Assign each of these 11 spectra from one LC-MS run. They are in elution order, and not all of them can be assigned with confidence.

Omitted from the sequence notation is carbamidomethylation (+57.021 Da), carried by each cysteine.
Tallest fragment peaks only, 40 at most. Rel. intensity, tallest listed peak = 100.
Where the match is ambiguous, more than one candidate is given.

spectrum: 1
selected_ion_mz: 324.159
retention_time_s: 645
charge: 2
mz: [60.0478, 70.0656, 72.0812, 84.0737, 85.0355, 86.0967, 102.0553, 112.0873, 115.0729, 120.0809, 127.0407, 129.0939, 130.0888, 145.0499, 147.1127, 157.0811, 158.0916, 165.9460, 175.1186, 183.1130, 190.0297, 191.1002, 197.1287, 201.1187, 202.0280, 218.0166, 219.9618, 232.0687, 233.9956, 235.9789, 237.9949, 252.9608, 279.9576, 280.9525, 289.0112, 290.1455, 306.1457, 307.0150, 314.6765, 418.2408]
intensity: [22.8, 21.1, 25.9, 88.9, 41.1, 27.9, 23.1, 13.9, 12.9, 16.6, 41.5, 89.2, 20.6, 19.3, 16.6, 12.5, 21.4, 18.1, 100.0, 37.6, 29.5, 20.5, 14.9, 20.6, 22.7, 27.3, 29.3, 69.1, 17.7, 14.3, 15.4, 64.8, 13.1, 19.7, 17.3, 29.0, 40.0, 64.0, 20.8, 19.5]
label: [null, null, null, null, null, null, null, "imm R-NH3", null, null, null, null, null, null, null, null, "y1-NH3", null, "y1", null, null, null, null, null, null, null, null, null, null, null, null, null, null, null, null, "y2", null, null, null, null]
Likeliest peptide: TGAAGDR - highly likely, 85%
From protein: Kinesin family member 13B (Kif13b, A0A286YCV9) | Measured neutral mass: 646.303 Da | Order not fixed by the main ion series: T1-G5

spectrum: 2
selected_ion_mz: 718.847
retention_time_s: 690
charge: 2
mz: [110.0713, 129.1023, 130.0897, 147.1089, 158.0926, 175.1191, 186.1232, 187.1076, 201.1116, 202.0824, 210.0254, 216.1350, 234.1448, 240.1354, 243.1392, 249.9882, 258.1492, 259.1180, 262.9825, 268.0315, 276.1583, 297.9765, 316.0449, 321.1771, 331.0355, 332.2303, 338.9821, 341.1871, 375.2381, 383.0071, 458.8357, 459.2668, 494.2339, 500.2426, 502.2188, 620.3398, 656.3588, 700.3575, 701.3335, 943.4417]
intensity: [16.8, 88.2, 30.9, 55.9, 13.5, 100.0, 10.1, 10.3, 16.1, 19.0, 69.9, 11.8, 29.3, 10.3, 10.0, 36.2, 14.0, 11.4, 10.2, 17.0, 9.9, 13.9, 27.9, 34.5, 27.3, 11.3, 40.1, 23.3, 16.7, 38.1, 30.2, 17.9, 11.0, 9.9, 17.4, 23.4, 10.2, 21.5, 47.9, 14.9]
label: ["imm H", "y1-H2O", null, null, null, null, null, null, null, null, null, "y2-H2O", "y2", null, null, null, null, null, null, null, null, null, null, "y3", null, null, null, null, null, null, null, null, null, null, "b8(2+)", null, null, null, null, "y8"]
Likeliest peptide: KNNHHEENISSK - highly likely, 90%
From protein: Spectrin alpha chain, non-erythrocytic 1 (Sptan1, P16546) | Measured neutral mass: 1435.679 Da | Order not fixed by the main ion series: K1-H4, H5-N8, S11-K12

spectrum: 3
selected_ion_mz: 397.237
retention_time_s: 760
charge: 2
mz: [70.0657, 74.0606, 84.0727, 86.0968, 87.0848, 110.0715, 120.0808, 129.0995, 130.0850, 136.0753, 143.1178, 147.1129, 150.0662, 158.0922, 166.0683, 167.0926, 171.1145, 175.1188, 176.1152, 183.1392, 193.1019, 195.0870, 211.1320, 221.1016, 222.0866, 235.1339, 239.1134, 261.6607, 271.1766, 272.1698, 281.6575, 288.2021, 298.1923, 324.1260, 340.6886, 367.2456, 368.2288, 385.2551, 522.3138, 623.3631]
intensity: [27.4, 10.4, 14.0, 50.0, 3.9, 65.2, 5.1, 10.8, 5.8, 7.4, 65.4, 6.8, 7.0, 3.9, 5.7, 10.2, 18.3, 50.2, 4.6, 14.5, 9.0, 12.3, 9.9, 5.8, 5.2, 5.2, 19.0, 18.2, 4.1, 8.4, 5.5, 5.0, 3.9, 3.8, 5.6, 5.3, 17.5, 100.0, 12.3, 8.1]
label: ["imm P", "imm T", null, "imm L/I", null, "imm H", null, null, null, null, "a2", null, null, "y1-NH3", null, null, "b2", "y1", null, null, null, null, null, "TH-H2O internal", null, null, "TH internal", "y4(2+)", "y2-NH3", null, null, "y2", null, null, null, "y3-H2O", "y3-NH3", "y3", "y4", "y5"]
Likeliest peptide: GLTHPIR - almost certain, 99%
From protein: Glutathione S-transferase Mu 1 (Gstm1, P10649) | Measured neutral mass: 792.459 Da | Order not fixed by the main ion series: G1-L2

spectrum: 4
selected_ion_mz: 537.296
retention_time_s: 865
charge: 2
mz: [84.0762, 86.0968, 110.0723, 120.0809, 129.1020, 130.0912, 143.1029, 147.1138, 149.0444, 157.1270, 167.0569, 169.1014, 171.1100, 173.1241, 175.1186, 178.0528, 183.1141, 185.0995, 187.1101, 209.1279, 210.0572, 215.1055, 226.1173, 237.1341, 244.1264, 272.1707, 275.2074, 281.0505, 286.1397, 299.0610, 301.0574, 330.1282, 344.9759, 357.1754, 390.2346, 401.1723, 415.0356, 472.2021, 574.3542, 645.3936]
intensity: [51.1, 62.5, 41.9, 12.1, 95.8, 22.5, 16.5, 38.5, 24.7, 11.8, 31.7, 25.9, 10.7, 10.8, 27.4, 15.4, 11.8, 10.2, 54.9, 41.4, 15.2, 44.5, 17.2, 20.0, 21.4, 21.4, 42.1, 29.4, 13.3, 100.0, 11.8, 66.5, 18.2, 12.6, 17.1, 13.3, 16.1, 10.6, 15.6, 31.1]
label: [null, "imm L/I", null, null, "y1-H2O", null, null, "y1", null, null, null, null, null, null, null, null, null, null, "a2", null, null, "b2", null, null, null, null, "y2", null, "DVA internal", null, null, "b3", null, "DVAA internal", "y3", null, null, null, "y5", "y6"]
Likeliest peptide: VDDVAALDKK - almost certain, 99%
From protein: Glycogen phosphorylase, liver form (Pygl, Q9ET01) | Measured neutral mass: 1072.577 Da | Order not fixed by the main ion series: V1-D2, A6-L7

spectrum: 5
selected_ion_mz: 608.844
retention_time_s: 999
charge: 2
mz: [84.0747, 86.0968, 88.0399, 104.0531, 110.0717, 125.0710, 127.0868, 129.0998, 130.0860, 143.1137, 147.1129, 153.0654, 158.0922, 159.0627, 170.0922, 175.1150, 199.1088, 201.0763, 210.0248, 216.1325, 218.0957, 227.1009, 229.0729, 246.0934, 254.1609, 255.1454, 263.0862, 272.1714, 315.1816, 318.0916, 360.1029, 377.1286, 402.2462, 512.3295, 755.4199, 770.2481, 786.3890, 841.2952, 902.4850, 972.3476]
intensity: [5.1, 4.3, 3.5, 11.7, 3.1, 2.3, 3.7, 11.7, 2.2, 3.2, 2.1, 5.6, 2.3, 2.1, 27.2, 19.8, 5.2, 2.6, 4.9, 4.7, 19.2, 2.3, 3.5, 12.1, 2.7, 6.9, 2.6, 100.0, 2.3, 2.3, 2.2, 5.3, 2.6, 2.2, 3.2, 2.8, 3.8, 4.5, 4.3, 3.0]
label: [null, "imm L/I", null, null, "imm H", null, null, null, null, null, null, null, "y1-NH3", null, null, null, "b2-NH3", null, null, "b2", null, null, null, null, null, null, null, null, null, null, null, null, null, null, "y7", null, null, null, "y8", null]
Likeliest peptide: SKVFGLHSVSR - highly likely, 90%
From protein: Dihydropyrimidinase-related protein 1 (Crmp1, P97427) | Measured neutral mass: 1215.673 Da | Order not fixed by the main ion series: S1-K2, G5-R11

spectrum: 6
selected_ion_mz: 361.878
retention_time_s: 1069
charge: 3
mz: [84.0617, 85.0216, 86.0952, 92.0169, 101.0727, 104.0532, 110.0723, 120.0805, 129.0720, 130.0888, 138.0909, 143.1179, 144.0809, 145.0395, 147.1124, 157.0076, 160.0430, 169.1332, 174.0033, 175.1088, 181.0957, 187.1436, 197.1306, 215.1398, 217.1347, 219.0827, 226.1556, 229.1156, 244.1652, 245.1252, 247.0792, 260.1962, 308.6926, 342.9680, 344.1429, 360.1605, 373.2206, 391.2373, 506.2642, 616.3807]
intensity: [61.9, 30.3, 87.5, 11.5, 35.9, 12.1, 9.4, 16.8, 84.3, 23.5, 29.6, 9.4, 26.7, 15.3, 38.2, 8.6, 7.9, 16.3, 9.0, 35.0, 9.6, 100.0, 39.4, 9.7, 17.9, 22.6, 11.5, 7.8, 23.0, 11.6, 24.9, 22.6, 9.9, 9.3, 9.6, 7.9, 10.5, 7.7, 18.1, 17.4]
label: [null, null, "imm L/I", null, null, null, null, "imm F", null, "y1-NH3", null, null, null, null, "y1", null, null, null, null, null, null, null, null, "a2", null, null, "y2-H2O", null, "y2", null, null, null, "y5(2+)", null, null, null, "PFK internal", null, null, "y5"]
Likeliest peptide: EIQPPFKPK - highly likely, 90%
From protein: Protein kinase C alpha type (Prkca, P20444) | Measured neutral mass: 1082.612 Da | Order not fixed by the main ion series: E1-P4, P5-K7

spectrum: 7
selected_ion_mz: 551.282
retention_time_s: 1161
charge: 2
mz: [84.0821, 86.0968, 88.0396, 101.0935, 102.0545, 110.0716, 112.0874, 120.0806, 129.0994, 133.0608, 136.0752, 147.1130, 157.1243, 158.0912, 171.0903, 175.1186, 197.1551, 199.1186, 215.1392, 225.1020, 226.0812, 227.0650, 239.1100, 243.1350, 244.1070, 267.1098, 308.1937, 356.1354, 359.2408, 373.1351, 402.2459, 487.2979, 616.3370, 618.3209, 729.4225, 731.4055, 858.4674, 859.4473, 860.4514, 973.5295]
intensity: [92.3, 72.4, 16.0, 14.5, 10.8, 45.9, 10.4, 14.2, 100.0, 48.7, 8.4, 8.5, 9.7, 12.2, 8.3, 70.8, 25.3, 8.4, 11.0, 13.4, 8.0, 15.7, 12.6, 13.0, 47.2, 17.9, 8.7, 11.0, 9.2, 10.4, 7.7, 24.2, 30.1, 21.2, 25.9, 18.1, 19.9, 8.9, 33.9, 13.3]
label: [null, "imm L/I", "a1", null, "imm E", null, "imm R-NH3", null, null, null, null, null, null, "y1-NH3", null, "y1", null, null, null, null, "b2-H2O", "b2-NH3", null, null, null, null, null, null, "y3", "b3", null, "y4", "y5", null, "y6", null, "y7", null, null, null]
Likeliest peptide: DQELEQALR - almost certain, 99%
From protein: Rootletin (Crocc, Q8CJ40) | Measured neutral mass: 1100.549 Da | Order not fixed by the main ion series: D1-Q2, A7-L8

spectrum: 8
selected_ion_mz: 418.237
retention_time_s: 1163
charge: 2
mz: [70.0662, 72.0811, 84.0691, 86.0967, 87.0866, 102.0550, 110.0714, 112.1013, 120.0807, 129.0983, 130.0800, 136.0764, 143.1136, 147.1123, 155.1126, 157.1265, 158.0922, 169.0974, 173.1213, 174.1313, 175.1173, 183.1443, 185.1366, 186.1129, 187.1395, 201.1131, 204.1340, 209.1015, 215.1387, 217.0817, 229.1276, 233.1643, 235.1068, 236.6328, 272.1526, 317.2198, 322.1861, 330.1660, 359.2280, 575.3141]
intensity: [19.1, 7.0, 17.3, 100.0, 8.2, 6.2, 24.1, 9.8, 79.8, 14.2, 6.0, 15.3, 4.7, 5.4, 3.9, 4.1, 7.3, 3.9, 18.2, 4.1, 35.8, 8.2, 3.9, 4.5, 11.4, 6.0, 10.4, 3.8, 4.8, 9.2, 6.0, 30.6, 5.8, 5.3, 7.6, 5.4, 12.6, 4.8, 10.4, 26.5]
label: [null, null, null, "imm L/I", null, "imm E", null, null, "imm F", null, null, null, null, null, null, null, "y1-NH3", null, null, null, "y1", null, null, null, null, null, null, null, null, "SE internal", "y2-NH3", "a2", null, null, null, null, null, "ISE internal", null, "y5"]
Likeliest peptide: FISELAR - about even, 60%
Measured neutral mass: 834.459 Da

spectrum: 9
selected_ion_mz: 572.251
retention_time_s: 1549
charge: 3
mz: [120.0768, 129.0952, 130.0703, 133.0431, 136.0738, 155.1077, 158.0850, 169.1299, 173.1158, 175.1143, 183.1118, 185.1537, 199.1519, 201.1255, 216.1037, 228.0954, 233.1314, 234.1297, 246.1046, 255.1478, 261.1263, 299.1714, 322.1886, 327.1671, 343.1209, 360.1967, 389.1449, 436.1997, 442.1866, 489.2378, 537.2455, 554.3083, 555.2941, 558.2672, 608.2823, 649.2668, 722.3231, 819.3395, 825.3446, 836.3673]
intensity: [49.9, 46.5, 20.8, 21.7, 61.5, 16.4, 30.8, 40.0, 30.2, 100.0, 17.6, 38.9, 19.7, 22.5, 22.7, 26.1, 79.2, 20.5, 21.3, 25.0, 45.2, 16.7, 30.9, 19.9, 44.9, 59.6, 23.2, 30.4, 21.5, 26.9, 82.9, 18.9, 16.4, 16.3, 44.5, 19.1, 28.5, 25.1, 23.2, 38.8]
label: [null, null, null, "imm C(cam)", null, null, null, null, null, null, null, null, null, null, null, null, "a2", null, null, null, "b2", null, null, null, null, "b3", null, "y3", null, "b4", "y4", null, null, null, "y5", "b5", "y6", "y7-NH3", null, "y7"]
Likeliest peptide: M[Oxidation]IVECVMNNATCTR - almost certain, 99%
From protein: Fatty acid-binding protein 5 (Fabp5, Q05816) | Measured neutral mass: 1713.731 Da | Order not fixed by the main ion series: M1-I2, V6-M7, C12-R14

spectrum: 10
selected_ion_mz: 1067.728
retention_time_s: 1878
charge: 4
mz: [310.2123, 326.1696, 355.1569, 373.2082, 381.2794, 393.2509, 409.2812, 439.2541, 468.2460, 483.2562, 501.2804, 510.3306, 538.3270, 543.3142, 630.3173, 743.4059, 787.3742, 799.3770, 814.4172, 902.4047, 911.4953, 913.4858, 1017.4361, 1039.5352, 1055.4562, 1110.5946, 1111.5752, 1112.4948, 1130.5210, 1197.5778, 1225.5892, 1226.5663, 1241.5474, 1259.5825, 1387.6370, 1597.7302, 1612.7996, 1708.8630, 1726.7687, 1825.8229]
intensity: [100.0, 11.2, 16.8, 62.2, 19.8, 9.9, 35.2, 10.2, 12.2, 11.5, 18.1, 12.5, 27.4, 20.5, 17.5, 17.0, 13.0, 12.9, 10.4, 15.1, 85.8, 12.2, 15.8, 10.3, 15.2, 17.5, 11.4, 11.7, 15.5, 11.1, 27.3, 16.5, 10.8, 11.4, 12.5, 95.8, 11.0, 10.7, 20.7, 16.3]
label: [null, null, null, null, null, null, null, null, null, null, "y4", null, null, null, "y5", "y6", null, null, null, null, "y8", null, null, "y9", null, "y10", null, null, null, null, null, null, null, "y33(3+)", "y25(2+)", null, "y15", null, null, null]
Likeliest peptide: TSESSEEFLEEEPEQGVIDFEDESGDKDAQPALETQPR - about even, 60%
Measured neutral mass: 4266.883 Da

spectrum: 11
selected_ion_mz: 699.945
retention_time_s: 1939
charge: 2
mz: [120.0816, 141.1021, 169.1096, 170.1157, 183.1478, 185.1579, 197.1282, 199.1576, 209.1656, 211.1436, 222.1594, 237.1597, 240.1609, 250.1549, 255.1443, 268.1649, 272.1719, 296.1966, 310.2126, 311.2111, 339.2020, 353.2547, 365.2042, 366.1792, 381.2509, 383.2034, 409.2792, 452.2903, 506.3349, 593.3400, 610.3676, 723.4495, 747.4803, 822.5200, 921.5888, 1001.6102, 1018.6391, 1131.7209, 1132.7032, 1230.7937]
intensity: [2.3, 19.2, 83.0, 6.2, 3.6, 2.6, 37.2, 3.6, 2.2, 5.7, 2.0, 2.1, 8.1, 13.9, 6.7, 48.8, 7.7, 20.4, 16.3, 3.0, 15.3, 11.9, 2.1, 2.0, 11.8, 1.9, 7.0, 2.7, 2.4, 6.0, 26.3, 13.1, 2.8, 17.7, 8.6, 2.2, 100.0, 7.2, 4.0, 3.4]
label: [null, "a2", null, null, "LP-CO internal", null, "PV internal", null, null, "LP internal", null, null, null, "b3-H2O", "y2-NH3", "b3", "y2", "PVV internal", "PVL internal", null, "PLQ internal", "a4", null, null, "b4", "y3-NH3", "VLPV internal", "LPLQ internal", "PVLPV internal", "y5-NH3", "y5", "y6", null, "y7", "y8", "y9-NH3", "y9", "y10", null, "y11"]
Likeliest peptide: APVLPVVLPLQPR - almost certain, 99%
From protein: Rod outer segment membrane protein 1 (Rom1, P32958) | Measured neutral mass: 1397.875 Da | Order not fixed by the main ion series: A1-P2, P9-Q11, P12-R13

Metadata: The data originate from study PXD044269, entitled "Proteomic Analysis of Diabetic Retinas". The sample under study is from Mus musculus. The sample: strain: C57BL/6J; material: retina; extract: global proteome (no glycan enrichment). Digestion: trypsin. Measurements were performed with LTQ Orbitrap Velos as the instrument.